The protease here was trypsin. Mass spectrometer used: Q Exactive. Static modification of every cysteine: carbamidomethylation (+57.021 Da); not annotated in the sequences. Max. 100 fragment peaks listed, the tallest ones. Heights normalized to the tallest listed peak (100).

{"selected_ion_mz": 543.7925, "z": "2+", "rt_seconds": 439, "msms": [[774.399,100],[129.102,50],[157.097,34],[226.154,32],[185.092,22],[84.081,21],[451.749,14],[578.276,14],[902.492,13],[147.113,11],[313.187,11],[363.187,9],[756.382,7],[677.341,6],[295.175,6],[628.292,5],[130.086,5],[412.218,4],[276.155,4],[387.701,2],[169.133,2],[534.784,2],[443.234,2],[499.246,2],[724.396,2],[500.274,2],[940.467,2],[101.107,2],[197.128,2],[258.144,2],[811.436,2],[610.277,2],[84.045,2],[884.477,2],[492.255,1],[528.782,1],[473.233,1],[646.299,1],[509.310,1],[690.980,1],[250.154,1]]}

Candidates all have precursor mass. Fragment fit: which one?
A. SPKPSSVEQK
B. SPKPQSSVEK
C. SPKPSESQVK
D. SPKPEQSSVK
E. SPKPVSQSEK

Chosen: E (SPKPVSQSEK). Matched b and y ions per candidate: 10 for A, 12 for B, 10 for C, 10 for D and 16 for E.

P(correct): 0.99
Explained peaks:
147.113 y1 +K
276.155 y2 +E
363.187 y3 +S
578.276 y5 +SQ
677.341 y6 +V
774.399 y7 +P
387.701 y7++
902.492 y8 +K
451.749 y8++
500.274 y9++ +P
185.092 b2 +SP
313.187 b3 +K
509.310 b5 +PV
724.396 b7 +SQ
811.436 b8 +S
940.467 b9 +E
129.102 y1-H2O
130.086 y1-NH3
258.144 y2-H2O
473.233 y4-H2O
756.382 y7-H2O
884.477 y8-H2O
443.234 y8-NH3++
295.175 b3-H2O
157.097 a2
534.784 parent-H2O++
169.133 internal PV-CO
197.128 internal PV
226.154 internal PK
412.218 internal PVSQ
628.292 internal PVSQSE
84.045 Imm-E-H2O
84.081 Imm-K-NH3
101.107 Imm-K